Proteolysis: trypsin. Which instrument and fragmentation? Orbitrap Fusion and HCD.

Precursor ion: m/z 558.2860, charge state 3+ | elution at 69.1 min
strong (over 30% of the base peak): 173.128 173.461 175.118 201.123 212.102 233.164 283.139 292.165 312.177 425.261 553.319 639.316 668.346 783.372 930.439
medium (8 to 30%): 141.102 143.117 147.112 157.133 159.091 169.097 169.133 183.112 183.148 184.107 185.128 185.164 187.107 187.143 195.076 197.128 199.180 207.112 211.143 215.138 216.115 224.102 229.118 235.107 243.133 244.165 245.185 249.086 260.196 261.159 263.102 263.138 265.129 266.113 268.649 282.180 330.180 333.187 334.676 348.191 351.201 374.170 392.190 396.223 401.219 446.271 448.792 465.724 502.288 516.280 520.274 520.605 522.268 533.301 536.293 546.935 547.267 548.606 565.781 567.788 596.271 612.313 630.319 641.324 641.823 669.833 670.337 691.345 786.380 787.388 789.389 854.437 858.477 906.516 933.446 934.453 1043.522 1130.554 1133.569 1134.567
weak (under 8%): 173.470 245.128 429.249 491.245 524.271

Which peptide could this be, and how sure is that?
NPAIFSIFDDQLHR
Estimated confidence: 99%

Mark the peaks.
930.439 y7; 212.102 b2; 783.372 y6; 175.118 y1; 312.177 y2; 173.128 SI-CO internal; 668.346 y5; 283.139 b3; 553.319 y4; 425.261 y3; 201.123 SI internal; 639.316 y10^2; 233.164 IF-CO internal; 266.113 b3-NH3; 235.107 FS internal; 169.097 PA internal; 465.724 y7^2; 195.076 b2-NH3; 330.180 IFS-H2O internal; 565.781 y9^2; 1130.554 y9; 157.133 AI-CO internal; 184.107 a2; 522.268 y8^2; 141.102 PA-CO internal; 396.223 b4; 282.180 PAI internal; 263.102 FD internal; 348.191 IFS internal; 334.676 y5^2; 185.128 AI internal; 261.159 IF internal; 183.112 SI-H2O internal; 1043.522 y8; 612.313 b6-H2O; 516.280 PAIFS internal; 265.129 b3-H2O; 520.605 y13^3 isotope; 392.190 y6^2; 207.112 FS-CO internal; 268.649 y4-NH3^2; 536.293 y4-NH3; 520.274 y13^3; 630.319 b6; 429.249 PAIF internal